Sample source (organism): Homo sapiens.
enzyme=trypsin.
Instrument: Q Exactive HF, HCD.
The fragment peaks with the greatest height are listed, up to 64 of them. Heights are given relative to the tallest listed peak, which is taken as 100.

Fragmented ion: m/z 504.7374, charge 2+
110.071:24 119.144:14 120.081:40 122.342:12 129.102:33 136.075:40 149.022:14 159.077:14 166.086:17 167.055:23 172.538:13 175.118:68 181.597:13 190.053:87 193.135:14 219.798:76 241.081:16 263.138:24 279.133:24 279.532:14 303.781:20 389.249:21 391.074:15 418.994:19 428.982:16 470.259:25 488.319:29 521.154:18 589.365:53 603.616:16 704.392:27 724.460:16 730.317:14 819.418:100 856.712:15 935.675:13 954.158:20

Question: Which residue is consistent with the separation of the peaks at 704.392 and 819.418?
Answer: Gap 115.026: aspartate (D), residue mass 115.027.

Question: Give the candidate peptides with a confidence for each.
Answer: (ac)-M(ox)DESSLLR
ID confidence: 95%

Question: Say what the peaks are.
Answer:
ion	m/z
y7	819.42
b1	190.05
y1	175.12
y4	488.32
y6	704.39
b4	521.15
b2-CH4SO	241.08